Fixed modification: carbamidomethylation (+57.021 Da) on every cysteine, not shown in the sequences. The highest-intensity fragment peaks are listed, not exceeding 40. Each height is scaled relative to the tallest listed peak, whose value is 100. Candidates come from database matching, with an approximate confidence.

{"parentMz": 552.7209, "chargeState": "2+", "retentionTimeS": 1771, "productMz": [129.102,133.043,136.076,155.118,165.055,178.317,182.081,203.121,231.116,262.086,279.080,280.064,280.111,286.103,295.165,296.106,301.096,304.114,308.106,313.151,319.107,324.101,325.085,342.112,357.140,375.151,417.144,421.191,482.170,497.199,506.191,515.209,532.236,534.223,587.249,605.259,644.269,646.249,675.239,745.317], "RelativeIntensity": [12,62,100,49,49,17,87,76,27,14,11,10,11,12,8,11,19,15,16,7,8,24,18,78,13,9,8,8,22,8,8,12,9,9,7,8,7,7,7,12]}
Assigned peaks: [(133.043, "imm C(cam)"), (136.076, "imm Y"), (182.081, "y1"), (203.121, "a2"), (231.116, "b2"), (262.086, "int. TC"), (286.103, "int. SDT-H2O"), (301.096, "int. GTC-H2O"), (304.114, "int. SDT"), (319.107, "int. GTC"), (324.101, "y2-H2O"), (342.112, "y2"), (375.151, "int. SDTA"), (482.170, "y4-H2O"), (534.223, "b5"), (587.249, "b6-H2O"), (605.259, "b6"), (644.269, "b7-H2O"), (745.317, "b8-H2O")]
Rank 1: VMSDTAGTCY - 0.99
Intensity explained: 67%
Organism: Homo sapiens

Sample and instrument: The biological material was derived from Homo sapiens. Protease for the digest: chymotrypsin. Dissociation method: HCD.